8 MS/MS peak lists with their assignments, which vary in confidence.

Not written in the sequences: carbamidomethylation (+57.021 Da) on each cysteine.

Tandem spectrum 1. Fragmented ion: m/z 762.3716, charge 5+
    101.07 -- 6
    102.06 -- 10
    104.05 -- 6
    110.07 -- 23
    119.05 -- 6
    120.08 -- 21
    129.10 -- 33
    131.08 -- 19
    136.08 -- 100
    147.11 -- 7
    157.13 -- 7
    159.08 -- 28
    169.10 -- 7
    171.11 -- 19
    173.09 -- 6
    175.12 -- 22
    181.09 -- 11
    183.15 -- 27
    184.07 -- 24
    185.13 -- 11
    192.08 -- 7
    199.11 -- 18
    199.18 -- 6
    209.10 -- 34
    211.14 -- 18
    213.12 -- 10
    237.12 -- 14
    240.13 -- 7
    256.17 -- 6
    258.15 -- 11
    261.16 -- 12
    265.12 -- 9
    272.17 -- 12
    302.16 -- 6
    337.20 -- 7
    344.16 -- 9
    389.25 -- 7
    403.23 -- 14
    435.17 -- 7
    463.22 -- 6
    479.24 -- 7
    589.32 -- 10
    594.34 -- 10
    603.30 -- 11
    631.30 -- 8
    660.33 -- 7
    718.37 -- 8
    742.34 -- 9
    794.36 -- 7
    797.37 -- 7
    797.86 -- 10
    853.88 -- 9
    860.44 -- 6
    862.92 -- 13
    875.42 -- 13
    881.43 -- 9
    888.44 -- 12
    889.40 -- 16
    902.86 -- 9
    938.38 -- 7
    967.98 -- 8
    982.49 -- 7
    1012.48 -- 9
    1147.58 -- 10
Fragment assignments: no assignments
ID: not identified

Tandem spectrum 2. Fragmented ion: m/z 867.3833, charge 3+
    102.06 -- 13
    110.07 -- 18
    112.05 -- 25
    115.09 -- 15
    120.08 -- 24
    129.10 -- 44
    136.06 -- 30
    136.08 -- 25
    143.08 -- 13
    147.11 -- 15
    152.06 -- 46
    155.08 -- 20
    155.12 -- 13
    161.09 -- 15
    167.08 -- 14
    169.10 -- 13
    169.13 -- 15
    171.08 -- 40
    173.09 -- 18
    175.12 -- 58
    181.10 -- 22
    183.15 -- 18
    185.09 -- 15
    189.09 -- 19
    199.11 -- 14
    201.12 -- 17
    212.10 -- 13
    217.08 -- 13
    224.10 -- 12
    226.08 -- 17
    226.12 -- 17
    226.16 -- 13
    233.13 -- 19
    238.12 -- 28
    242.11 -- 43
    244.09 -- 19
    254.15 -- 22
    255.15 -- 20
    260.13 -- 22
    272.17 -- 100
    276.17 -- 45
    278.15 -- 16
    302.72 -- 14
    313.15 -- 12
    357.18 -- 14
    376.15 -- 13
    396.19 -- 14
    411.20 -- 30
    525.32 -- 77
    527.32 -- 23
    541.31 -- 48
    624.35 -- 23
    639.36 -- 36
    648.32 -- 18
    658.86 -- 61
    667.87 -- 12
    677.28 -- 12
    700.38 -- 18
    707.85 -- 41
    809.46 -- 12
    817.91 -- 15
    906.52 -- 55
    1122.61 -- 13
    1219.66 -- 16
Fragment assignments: {"175.12": "y1", "272.17": "y2", "525.32": "y5", "639.36": "y6", "906.52": "y9", "707.85": "y13^2", "189.09": "b2", "260.13": "b3", "255.15": "y2-NH3", "1122.61": "y11-H3PO4", "1219.66": "y12-H3PO4", "658.86": "y13-H3PO4^2", "171.08": "b2-H2O", "242.11": "b3-H2O", "313.15": "b4-H2O", "161.09": "a2", "115.09": "int AA-CO", "143.08": "int AA", "155.08": "int PG", "173.09": "int AT", "181.10": "int TP-H2O", "199.11": "int TP", "212.10": "int NP", "254.15": "int PGV", "120.08": "imm(F)"}
ID: TSAATMS(+79.97)SNPGTPPFS(+79.97)PGLNPGVPR, 30% / TSAATMSS(+79.97)NPGTPPFS(+79.97)PGLNPGVPR, 25% / TSAATMSSNPGT(+79.97)PPFS(+79.97)PGLNPGVPR, 20% / TSAAT(+79.97)MSSNPGTPPFS(+79.97)PGLNPGVPR, 10% / anything else, 15%

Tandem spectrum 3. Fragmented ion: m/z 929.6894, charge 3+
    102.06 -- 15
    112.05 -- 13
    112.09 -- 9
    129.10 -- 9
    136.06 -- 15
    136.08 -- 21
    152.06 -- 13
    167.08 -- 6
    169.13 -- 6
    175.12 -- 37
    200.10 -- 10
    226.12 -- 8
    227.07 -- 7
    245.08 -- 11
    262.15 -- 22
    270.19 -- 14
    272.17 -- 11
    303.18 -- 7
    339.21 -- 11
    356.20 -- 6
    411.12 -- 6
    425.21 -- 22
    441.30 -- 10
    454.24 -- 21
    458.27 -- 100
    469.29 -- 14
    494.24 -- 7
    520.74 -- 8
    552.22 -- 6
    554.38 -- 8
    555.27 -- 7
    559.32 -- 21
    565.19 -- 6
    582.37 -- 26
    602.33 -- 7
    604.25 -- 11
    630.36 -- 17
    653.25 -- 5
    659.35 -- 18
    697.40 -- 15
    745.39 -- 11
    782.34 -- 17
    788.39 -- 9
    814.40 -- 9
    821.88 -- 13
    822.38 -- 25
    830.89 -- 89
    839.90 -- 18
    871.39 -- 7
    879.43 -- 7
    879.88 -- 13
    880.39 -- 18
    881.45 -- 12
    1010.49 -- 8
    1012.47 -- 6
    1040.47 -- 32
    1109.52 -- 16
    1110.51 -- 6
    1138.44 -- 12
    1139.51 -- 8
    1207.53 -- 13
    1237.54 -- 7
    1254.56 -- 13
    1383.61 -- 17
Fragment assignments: {"175.12": "y1", "262.15": "y2", "458.27": "y4", "559.32": "y5", "630.36": "y6", "745.39": "y7", "653.25": "y11^2", "356.20": "b3", "469.29": "b4", "582.37": "b5", "697.40": "b6", "814.40": "y8-H3PO4", "604.25": "y11-H3PO4^2", "881.45": "b8-H3PO4", "1010.49": "b9-H3PO4", "1254.56": "b11-H3PO4", "1383.61": "b12-H3PO4", "441.30": "a4", "554.38": "a5", "102.06": "imm(E)", "112.09": "imm(R-NH3)"}
ID: RAQIIDS(+79.97)DEEDEPS(+79.97)ES(+79.97)DATPVSR picked at isotope +1, 99%
Modified residues: phosphorylation on S7, phosphorylation on S14 and phosphorylation on S16
Explained intensity: 40%

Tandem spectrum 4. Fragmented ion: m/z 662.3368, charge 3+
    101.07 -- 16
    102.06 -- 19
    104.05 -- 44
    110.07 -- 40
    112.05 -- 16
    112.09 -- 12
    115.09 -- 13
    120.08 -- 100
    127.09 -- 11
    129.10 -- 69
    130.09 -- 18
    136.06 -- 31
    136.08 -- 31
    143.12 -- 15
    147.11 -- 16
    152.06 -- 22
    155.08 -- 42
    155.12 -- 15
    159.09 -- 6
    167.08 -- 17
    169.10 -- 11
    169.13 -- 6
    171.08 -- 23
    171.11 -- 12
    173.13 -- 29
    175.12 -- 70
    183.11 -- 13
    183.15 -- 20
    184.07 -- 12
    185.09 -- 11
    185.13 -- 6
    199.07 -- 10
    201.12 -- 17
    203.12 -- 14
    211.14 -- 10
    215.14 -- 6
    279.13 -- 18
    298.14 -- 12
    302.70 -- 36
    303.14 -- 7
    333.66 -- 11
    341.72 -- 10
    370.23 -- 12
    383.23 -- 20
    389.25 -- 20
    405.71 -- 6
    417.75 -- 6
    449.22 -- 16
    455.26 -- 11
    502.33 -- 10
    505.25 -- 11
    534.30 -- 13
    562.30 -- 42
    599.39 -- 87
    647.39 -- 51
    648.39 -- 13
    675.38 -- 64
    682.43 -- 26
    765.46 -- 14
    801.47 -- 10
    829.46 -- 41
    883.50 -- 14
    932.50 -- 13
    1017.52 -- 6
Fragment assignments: {"175.12": "y1", "389.25": "y3", "502.33": "y4", "599.39": "y5", "449.22": "b3", "562.30": "b4", "675.38": "b5", "829.46": "b7", "1017.52": "b9", "682.43": "y6-H3PO4", "341.72": "y6-H3PO4^2", "303.14": "b2-NH3", "534.30": "a4", "647.39": "a5", "801.47": "a7", "102.06": "imm(E)", "104.05": "imm(M)", "112.09": "imm(R-NH3)", "136.08": "imm(Y)", "648.39": "a5 13C"}
ID: YRELIPGMGSTT(+79.97)PITIR, 85% / YRELIPGMGS(+79.97)TTPITIR, 10%
Modified residues: phosphorylation on T12
Explained intensity: 41%

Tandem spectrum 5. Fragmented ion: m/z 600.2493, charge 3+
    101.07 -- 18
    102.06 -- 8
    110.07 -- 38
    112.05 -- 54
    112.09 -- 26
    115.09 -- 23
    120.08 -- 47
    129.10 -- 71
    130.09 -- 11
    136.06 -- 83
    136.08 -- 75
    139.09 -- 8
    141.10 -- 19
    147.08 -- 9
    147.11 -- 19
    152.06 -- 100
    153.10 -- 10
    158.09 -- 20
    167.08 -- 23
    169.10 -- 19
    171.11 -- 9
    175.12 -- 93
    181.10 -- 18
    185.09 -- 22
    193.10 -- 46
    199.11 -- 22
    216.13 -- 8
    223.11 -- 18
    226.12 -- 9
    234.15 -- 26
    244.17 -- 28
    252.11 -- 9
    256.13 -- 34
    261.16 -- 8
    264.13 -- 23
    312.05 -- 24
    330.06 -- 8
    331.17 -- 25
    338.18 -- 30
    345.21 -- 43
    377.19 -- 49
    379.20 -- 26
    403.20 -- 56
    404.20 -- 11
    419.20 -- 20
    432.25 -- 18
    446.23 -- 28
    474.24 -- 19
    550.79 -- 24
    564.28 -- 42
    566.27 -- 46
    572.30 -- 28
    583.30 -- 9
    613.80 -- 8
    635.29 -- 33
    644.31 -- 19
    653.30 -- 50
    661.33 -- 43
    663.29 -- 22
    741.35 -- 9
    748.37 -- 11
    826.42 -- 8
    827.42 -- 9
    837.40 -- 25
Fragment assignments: {"175.12": "y1", "403.20": "y4", "566.27": "y5", "653.30": "y6", "377.19": "b3", "474.24": "b4", "158.09": "y1-NH3", "635.29": "y6-H2O", "748.37": "y7-H2O", "193.10": "a2", "101.07": "imm(Q)", "112.09": "imm(R-NH3)", "136.08": "imm(Y)", "404.20": "y4 13C"}
ID: GYRPPS(+79.97)S(+79.97)QISYGGNR, 75% / GYRPPSS(+79.97)QIS(+79.97)YGGNR, 10% / GYRPPS(+79.97)SQIS(+79.97)YGGNR, 5%

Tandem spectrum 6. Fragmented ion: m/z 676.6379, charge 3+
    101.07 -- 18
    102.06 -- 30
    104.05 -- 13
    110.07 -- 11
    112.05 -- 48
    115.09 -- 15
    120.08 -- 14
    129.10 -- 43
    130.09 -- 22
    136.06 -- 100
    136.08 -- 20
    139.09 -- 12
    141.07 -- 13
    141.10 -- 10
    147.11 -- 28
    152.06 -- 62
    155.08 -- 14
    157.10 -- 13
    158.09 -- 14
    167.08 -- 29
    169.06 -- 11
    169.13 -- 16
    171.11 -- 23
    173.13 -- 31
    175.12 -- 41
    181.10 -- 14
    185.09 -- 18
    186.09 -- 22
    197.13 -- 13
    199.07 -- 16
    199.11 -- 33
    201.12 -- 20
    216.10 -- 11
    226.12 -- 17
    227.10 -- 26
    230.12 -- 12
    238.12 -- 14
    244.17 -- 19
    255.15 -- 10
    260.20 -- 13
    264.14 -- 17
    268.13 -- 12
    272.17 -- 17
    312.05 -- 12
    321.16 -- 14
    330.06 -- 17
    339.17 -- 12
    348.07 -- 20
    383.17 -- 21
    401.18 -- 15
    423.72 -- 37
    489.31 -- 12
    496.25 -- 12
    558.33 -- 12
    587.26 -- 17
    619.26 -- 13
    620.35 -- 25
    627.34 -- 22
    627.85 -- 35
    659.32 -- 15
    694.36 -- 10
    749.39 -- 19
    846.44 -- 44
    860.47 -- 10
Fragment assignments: {"147.11": "y1", "260.20": "y2", "489.31": "y4", "620.35": "y5", "749.39": "y6", "846.44": "y7", "423.72": "y7^2", "186.09": "b2", "401.18": "b4", "129.10": "y1-H2O", "130.09": "y1-NH3", "169.06": "b2-NH3", "383.17": "b4-H2O", "496.25": "b5-H2O", "694.36": "b7-H3PO4", "158.09": "a2", "587.26": "int PEMTQ", "101.07": "imm(Q)", "102.06": "imm(E)", "104.05": "imm(M)"}
ID: ANNTIT(+79.97)PSSSEPEMTQIK, 35% / ANNTITPS(+79.97)SSEPEMTQIK, 25% / ANNTITPSS(+79.97)SEPEMTQIK, 20% / ANNTITPSSS(+79.97)EPEMTQIK, 15%

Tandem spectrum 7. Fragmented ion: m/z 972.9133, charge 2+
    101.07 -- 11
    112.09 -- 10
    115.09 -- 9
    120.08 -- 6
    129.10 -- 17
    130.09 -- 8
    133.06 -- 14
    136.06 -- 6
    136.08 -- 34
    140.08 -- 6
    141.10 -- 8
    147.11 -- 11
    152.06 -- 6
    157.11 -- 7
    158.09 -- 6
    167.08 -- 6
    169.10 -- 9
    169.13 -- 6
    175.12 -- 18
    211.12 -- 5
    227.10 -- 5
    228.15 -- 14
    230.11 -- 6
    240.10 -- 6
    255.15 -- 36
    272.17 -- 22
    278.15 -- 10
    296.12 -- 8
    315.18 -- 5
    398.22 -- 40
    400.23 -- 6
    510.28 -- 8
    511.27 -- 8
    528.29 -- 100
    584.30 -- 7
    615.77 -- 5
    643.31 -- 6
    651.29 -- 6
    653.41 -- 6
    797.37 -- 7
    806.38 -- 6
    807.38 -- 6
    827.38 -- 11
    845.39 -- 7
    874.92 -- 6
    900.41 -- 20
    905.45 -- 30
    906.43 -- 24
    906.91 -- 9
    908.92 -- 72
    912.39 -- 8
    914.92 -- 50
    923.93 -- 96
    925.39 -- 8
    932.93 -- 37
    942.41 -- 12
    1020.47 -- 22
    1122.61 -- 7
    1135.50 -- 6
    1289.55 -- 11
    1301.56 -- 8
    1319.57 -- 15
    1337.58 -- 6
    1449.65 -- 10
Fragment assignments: {"175.12": "y1", "272.17": "y2", "400.23": "y3", "528.29": "y4", "643.31": "y5", "806.38": "y6", "905.45": "y7", "1020.47": "y8", "1135.50": "y9", "1449.65": "y11", "228.15": "b2", "315.18": "b3", "157.11": "y1-H2O", "158.09": "y1-NH3", "255.15": "y2-NH3", "510.28": "y4-H2O", "511.27": "y4-NH3", "211.12": "b2-NH3", "398.22": "b4-H3PO4", "584.30": "b5-H3PO4", "827.38": "b7-H3PO4", "942.41": "b8-H3PO4", "1319.57": "b11-H3PO4", "923.93": "precursor-H3PO4^2", "101.07": "imm(Q)", "112.09": "imm(R-NH3)", "136.08": "imm(Y)"}
ID: RAST(+79.97)WQDDVYDQQPR, 75% / RAS(+79.97)TWQDDVYDQQPR, 25%

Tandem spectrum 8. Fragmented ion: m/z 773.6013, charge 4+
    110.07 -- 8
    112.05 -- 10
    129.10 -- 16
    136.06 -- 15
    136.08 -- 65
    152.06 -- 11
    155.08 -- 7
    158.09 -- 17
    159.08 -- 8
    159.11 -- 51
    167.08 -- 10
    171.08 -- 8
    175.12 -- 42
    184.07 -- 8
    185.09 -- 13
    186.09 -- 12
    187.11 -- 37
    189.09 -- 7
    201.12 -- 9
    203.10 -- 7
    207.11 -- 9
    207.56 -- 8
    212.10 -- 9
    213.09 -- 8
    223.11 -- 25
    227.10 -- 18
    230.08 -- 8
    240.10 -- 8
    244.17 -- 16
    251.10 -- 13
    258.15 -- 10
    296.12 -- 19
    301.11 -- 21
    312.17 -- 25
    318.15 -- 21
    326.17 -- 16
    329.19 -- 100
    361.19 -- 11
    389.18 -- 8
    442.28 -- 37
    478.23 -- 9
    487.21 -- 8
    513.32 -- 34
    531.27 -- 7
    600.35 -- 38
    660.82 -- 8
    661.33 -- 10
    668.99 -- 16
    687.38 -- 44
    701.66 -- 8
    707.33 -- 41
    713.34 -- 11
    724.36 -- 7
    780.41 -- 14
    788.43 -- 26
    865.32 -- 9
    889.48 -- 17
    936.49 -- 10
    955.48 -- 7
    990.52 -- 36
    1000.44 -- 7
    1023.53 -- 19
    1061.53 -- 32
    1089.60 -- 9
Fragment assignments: no assignments
ID: no peptide assigned

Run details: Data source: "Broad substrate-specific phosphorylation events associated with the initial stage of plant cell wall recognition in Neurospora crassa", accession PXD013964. Origin (species): Neurospora crassa. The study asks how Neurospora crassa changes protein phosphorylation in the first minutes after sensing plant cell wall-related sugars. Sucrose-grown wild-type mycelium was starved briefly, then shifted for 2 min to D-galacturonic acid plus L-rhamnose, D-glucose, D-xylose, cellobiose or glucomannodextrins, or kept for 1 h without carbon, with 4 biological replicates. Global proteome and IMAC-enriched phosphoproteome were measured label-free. Which instrument? Q Exactive.